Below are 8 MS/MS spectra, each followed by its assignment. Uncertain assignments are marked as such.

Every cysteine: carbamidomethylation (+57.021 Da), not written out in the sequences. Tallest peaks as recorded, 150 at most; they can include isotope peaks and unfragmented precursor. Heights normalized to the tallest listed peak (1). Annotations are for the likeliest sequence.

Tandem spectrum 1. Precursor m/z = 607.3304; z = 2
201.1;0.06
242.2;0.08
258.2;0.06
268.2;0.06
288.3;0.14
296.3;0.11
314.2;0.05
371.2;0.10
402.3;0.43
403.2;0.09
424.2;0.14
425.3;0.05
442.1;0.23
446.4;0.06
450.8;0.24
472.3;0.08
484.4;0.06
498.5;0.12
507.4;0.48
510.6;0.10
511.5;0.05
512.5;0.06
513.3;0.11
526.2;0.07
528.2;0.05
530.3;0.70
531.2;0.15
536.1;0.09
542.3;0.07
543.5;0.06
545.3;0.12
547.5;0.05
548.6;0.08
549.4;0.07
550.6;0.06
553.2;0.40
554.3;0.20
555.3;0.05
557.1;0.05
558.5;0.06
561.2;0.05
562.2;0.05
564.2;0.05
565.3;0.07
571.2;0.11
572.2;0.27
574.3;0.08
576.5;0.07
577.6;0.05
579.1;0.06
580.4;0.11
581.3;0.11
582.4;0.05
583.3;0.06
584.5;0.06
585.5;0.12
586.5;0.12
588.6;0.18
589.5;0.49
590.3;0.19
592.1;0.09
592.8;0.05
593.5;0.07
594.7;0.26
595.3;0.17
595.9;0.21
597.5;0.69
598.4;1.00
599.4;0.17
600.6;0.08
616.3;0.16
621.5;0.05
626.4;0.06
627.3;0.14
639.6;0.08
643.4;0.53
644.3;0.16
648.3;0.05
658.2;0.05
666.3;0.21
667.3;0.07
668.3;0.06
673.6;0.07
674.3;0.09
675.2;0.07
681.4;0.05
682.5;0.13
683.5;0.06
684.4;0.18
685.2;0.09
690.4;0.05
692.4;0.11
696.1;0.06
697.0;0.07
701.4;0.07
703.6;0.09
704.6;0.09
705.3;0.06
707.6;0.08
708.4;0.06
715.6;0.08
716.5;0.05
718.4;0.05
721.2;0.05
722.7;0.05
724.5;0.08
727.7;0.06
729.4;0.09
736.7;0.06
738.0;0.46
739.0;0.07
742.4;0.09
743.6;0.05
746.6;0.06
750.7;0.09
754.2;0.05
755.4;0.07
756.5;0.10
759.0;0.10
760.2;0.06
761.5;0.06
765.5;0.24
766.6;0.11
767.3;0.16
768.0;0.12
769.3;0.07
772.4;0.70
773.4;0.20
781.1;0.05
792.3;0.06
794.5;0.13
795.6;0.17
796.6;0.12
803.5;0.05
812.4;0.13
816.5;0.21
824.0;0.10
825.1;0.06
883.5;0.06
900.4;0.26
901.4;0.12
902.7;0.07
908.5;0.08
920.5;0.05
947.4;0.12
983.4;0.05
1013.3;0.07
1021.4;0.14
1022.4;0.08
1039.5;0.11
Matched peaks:
ion	m/z
y2 +LR	288.3
y3 +N	402.3
y4 +Q	530.3
y5 +L	643.4
y6 +E	772.4
y7 +Q	900.4
y7^2	450.8
y8^2 +L	507.4
b2 +EA	201.1
b3 +L	314.2
b5 +QE	571.2
b6 +L	684.4
b7 +Q	812.4
b9 +NL	1039.5
y6-17	755.4
y7-17	883.5
b4-18	424.2
b5-18	553.2
b6-18	666.3
b8-18	908.5
prec-18^2	598.4
y3 13C	403.2
b4-18 13C	425.3
y4 13C	531.2
y5 13C	644.3
b6 13C	685.2
y6 13C	773.4
y7 13C	901.4
Interpretation: EALQELQNLR (almost certain)
Chemical formula: C51H88N16O18

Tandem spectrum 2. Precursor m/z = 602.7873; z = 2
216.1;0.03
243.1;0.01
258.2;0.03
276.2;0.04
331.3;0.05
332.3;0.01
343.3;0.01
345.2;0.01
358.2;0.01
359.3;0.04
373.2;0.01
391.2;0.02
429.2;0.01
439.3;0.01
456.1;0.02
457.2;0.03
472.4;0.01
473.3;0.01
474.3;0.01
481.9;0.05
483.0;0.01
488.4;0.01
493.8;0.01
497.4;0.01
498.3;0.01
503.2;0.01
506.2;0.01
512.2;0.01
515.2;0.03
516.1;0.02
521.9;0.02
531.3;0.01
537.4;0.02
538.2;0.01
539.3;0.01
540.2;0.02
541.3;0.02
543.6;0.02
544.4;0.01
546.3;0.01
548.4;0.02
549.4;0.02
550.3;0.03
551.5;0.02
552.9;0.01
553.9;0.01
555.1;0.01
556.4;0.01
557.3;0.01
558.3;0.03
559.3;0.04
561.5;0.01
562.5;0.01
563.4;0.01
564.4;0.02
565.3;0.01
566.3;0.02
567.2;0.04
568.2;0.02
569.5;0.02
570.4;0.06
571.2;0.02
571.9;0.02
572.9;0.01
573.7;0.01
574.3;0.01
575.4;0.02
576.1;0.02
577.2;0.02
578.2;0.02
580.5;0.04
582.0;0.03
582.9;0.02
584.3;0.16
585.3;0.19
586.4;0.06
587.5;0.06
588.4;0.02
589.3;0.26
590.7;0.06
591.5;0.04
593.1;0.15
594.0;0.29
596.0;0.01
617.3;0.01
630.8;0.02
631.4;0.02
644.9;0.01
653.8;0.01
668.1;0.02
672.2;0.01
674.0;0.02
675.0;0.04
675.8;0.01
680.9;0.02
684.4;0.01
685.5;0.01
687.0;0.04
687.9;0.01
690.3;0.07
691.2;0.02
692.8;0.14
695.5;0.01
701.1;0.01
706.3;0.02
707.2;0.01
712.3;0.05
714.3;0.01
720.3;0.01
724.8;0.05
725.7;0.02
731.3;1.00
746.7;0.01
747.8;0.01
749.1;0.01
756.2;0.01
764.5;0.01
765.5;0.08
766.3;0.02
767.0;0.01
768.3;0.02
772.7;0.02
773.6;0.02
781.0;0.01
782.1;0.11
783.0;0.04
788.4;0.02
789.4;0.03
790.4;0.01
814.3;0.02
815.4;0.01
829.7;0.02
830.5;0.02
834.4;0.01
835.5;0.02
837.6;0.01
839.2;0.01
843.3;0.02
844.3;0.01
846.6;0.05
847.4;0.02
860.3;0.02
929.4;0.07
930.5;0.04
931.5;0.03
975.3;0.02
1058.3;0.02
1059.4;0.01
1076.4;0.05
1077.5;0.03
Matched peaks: nothing assigned
Interpretation: no peptide assigned

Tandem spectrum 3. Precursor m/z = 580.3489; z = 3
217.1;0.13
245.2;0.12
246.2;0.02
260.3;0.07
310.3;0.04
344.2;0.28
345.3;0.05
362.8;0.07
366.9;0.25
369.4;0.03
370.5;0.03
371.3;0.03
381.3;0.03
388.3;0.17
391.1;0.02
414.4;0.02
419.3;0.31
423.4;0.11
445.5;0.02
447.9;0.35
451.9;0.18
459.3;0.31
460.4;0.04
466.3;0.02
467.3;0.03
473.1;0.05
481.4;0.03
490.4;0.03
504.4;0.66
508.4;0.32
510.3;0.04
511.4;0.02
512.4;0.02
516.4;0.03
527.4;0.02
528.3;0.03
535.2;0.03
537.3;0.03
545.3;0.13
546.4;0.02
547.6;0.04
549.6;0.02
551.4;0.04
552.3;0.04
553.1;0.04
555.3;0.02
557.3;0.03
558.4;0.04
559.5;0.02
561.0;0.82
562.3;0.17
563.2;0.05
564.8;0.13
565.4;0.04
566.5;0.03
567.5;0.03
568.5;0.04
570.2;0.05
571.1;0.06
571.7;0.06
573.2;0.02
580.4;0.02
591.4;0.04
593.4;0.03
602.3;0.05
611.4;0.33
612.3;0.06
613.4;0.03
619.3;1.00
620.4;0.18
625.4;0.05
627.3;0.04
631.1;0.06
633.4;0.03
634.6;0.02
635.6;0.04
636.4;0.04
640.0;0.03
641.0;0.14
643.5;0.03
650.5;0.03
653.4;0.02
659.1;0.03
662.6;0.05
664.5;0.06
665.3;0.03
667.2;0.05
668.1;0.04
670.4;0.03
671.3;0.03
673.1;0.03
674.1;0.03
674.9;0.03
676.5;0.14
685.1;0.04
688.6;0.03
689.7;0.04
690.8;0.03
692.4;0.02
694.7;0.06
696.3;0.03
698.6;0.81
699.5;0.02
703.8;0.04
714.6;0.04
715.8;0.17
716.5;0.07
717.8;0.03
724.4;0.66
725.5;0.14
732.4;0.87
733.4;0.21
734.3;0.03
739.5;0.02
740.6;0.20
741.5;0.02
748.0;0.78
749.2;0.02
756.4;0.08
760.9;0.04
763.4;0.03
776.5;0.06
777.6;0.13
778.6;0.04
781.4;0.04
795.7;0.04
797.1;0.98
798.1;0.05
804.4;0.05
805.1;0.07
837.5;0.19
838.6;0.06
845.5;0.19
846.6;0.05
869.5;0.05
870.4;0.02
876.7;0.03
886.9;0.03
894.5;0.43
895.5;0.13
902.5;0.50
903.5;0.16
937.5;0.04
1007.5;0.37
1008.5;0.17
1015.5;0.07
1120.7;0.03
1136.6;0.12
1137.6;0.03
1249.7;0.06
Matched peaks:
ion	m/z
y3 +QIK	388.3
y4 +A	459.3
y5 +C	619.3
y6 +I	732.4
y6^2	366.9
y7 +I	845.5
y7^2	423.4
y8 +G	902.5
y8^2	451.9
y9^2 +L	508.4
y10^2 +I	564.8
y13^2 +PGI	698.6
y14^2 +V	748.0
b2 +ML	245.2
b3 +V	344.2
b6 +PGI	611.4
b7 +I	724.4
b8 +L	837.5
b8^2	419.3
b9 +G	894.5
b9^2	447.9
b10 +I	1007.5
b10^2	504.4
b11 +I	1120.7
b11^2	561.0
b12^2 +C	641.0
b13^2 +A	676.5
b14^2 +Q	740.6
b15^2 +I	797.1
a2	217.1
y4 13C	460.4
b6 13C	612.3
y5 13C	620.4
b7 13C	725.5
y6 13C	733.4
b8 13C	838.6
y7 13C	846.6
b9 13C	895.5
y8 13C	903.5
b10 13C	1008.5
Interpretation: MLVPGIILGIICAQIK (almost certain)
Chemical formula: C80H143N19O19S2 | Source protein: Uncharacterized protein (A0A8W8KRI6) | Location: 130-145

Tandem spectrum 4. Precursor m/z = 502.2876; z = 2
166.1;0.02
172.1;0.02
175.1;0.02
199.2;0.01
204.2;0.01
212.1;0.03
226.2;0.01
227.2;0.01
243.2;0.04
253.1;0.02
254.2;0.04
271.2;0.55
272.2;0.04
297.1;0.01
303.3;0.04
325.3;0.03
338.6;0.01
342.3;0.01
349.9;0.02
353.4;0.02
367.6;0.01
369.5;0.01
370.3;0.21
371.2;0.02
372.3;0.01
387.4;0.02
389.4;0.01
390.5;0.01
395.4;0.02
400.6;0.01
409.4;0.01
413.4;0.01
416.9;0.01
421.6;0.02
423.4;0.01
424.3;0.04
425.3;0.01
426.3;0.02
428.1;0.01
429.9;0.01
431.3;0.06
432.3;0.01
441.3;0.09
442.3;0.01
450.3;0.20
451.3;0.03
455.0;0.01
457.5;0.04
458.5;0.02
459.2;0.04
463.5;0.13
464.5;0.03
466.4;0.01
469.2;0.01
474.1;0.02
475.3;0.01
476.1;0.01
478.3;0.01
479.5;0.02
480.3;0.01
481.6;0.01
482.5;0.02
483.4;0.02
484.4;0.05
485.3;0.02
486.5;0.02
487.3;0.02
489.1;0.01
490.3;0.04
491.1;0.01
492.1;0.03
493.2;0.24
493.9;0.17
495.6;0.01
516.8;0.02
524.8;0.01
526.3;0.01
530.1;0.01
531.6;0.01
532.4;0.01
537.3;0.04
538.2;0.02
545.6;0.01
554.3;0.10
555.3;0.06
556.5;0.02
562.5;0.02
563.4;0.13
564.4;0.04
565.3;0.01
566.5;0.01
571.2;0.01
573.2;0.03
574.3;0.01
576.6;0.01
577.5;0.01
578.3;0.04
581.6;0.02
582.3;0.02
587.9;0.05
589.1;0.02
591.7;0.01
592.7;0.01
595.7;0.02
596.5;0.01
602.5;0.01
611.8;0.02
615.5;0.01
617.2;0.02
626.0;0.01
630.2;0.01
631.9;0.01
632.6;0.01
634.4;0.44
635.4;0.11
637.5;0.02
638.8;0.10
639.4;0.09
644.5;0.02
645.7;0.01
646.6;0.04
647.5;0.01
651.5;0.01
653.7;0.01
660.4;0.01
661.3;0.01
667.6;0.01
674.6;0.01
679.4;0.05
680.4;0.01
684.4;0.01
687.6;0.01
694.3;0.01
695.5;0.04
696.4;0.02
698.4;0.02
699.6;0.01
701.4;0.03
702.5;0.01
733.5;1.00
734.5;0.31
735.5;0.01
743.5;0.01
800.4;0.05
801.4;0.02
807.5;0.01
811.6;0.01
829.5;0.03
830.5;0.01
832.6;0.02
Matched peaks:
ion	m/z
y2 +QR	303.3
y3 +F	450.3
y4 +I	563.4
y5 +A	634.4
y6 +V	733.5
y7 +V	832.6
b2 +NG	172.1
b3 +V	271.2
b4 +V	370.3
b5 +A	441.3
b6 +I	554.3
b7 +F	701.4
b8 +Q	829.5
b3-17	254.2
b5-17	424.3
b6-17	537.3
a3	243.2
prec-18^2	493.2
b4 13C	371.2
b5-17 13C	425.3
b5 13C	442.3
y3 13C	451.3
b6-17 13C	538.2
y4 13C	564.4
y5 13C	635.4
b7 13C	702.5
y6 13C	734.5
b8 13C	830.5
Interpretation: NGVVAIFQR (almost certain)
Chemical formula: C45H74N14O12

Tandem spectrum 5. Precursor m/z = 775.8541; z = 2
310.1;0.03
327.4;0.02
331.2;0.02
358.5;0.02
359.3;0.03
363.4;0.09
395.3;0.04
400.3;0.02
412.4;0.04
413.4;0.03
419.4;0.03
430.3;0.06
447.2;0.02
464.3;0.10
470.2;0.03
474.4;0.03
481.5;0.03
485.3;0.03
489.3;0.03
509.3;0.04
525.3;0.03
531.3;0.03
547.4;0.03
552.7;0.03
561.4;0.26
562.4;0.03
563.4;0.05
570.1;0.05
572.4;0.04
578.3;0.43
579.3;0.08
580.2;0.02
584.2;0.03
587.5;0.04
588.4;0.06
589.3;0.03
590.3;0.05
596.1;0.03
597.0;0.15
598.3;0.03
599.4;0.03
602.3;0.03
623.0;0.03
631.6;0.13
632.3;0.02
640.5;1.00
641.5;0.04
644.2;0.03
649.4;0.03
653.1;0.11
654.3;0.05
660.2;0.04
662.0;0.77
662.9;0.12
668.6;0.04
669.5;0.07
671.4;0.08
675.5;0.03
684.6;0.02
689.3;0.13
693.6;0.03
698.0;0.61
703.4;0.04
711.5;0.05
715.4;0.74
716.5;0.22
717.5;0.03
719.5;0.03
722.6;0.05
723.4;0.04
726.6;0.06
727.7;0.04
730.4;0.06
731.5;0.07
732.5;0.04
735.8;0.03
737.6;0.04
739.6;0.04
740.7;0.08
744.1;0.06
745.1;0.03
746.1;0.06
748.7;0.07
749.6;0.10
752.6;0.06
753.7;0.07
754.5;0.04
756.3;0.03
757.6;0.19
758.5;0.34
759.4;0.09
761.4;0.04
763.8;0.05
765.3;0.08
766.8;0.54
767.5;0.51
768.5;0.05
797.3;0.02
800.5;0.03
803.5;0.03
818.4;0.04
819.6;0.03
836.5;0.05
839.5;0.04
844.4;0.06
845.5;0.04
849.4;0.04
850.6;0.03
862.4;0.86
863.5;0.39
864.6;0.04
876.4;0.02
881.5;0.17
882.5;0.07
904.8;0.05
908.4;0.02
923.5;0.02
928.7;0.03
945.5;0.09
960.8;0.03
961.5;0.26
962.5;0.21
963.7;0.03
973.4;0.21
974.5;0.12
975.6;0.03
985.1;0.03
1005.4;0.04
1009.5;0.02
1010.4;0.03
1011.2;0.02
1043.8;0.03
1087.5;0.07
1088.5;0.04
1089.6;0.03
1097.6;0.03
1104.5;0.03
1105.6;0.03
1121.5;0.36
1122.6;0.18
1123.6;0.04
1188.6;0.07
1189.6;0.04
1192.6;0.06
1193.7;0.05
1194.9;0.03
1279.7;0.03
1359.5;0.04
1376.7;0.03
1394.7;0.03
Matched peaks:
ion	m/z
y4	464.3
y5 +N	578.3
y6 +H	715.4
y7 +F	862.4
y8 +V	961.5
y9 +C	1121.5
y9^2	561.4
y10 +A	1192.6
y10^2	597.0
y11 +S	1279.7
y11^2	640.5
y12 +D	1394.7
y12^2	698.0
b6	590.3
b7 +V	689.3
b8 +F	836.5
b9 +H	973.4
b10 +N	1087.5
b11 +T	1188.6
y4-17	447.2
y7-18	844.4
y9-17	1104.5
b8-18	818.4
a4	331.2
prec-18^2	766.8
y5 13C	579.3
y6 13C	716.5
y7 13C	863.5
b9 13C	974.5
b10 13C	1088.5
y9-17 13C	1105.6
y9 13C	1122.6
b11 13C	1189.6
y10 13C	1193.7
Interpretation: GVDSACVFHNTSTR (almost certain)
Chemical formula: C63H99N21O23S

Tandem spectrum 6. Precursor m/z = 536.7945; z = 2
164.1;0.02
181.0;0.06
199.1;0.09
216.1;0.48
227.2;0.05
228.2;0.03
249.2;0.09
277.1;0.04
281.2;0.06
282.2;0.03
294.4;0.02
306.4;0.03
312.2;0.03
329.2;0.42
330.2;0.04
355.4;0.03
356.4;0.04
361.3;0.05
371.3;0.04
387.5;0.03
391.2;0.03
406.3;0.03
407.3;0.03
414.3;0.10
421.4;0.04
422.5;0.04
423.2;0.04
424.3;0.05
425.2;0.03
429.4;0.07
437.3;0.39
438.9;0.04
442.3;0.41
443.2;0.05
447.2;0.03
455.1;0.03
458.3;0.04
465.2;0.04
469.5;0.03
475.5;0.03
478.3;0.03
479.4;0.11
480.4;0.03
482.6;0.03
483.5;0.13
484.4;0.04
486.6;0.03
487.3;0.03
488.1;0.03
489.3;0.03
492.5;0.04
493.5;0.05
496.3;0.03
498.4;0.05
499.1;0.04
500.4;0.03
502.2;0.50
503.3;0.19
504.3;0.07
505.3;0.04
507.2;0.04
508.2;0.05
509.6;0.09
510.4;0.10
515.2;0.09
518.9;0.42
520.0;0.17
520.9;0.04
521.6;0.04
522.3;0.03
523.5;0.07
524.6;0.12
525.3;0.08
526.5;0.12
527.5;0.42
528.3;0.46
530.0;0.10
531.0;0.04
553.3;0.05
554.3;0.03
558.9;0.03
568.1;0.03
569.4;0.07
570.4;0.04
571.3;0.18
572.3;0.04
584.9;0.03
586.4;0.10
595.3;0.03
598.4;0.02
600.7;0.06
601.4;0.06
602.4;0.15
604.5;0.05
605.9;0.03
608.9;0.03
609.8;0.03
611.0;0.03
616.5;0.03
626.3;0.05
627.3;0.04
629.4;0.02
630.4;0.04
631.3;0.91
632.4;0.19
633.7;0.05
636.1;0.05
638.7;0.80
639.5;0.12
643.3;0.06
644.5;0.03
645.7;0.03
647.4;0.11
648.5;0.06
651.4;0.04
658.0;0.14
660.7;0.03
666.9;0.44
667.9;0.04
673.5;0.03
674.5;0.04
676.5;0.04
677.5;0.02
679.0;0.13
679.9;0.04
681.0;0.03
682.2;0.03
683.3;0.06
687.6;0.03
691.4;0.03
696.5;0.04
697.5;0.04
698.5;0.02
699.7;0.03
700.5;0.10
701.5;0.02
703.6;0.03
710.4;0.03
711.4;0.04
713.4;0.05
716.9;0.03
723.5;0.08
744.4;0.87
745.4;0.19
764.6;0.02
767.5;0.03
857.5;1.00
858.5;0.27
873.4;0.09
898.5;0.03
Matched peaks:
ion	m/z
y4	502.2
y5 +E	631.3
y6 +I	744.4
y7 +L	857.5
b2 +SQ	216.1
b3 +L	329.2
b4 +I	442.3
b5 +E	571.3
b7 +PV	767.5
b8 +M	898.5
b2-17	199.1
b3-17	312.2
b4-18	424.3
b5-18	553.3
prec-18^2	527.5
b4 13C	443.2
y4 13C	503.3
b5 13C	572.3
y5 13C	632.4
y6 13C	745.4
y7 13C	858.5
Interpretation: SQLIEPVMR (almost certain)
Chemical formula: C46H81N13O14S

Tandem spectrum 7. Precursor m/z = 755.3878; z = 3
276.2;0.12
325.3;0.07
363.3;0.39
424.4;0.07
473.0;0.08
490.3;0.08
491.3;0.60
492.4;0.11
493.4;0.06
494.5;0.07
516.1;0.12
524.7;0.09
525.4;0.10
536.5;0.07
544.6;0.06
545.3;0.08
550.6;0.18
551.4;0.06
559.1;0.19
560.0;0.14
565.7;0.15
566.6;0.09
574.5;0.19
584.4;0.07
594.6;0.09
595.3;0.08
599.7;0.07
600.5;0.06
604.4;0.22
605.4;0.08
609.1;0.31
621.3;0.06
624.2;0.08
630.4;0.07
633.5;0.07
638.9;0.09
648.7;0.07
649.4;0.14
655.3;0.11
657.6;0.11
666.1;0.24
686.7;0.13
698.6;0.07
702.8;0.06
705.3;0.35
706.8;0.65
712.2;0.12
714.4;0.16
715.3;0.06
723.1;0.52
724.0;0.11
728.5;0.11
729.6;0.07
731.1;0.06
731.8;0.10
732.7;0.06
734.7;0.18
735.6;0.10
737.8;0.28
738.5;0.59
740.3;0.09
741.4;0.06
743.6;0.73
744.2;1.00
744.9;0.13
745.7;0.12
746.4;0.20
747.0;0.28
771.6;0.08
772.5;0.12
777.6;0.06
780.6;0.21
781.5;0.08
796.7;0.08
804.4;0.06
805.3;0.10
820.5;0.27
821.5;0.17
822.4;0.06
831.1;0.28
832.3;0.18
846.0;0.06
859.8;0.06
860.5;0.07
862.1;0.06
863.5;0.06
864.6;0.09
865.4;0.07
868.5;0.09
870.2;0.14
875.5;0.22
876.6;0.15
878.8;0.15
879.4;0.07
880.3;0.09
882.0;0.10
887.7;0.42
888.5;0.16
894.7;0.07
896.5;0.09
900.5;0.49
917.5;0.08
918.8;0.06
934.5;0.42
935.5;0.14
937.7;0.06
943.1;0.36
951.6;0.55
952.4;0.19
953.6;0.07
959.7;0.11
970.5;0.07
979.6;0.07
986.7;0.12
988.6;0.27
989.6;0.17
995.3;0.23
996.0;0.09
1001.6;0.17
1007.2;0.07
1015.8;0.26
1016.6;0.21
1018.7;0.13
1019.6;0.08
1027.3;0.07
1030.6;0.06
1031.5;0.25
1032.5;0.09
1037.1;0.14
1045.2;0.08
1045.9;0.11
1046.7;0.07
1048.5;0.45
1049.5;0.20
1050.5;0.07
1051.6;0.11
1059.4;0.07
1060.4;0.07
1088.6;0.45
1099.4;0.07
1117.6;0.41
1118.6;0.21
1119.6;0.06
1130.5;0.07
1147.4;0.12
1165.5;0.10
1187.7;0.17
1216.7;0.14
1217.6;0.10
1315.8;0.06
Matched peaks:
ion	m/z
y2 +TR	276.2
y3 +S	363.3
y4 +Q	491.3
y5 +L	604.4
y6 +T	705.3
y7 +D	820.5
y8 +N	934.5
y9 +N	1048.5
y10^2 +V	574.5
y11^2 +E	638.9
b5	584.4
b8 +AGY	875.5
b9 +L	988.6
b10 +E	1117.6
b11 +V	1216.7
b11^2	609.1
b12^2 +N	666.1
b13^2 +N	723.1
b14^2 +D	780.6
b15^2 +T	831.1
b16^2 +L	887.7
b17^2 +Q	951.6
b18^2 +S	995.3
y8-17	917.5
y9-18	1030.6
y9-17	1031.5
b9-18	970.5
y4 13C	492.4
y5 13C	605.4
y7 13C	821.5
b8 13C	876.6
y8 13C	935.5
b9 13C	989.6
y9-17 13C	1032.5
y9 13C	1049.5
b10 13C	1118.6
b11 13C	1217.6
Interpretation: KLVNEAGYLEVNNDTLQSTR (almost certain)
Chemical formula: C96H158N28O35

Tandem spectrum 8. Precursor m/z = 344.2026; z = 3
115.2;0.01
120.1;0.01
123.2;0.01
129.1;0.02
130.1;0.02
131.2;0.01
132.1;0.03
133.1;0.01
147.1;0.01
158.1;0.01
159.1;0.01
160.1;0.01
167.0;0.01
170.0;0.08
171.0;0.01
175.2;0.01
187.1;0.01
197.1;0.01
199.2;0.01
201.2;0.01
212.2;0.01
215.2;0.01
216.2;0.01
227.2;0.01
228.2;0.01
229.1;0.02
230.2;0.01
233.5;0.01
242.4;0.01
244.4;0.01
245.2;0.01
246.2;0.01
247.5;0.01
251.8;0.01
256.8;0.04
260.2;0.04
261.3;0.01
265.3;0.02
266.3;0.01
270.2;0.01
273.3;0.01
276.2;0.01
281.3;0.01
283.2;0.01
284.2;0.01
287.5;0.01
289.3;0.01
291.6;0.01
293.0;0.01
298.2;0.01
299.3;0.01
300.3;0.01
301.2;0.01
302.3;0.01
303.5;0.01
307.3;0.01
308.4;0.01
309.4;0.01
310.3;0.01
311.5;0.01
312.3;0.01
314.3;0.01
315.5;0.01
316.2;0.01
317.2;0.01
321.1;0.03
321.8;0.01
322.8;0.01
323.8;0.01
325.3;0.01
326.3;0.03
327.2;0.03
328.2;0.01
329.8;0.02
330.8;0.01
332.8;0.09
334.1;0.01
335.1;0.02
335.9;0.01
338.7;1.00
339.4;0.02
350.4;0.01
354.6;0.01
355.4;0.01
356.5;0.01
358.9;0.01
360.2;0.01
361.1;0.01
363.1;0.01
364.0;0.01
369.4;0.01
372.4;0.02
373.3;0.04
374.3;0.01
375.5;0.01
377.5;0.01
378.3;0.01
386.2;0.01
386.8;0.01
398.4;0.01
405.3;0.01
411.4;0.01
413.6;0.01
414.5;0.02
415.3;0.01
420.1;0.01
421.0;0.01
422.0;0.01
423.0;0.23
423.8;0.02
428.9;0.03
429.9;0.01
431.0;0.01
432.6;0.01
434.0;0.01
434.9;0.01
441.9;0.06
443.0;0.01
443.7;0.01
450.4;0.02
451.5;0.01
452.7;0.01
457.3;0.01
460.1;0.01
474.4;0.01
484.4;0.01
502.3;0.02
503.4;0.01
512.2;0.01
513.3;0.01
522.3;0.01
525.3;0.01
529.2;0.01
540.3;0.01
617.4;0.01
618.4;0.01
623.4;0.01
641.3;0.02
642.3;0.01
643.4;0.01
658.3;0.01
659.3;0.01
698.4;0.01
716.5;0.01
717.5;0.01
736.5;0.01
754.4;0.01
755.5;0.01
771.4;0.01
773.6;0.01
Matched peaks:
ion	m/z
y2 +LK	260.2
y3 +L	373.3
y4 +E	502.3
y7^2 +KVD	423.0
prec-18^3	338.7
y3 13C	374.3
y4 13C	503.4
Interpretation: WKVDELLK (almost certain)
Chemical formula: C49H79N11O13

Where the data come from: Sample from Magallana gigas. Experimental condition: material: gill mitochondria; extract: phosphoprotein-enriched mitochondrial proteins. The digesting enzyme was trypsin. Fragment tolerance: 0.5 m/z.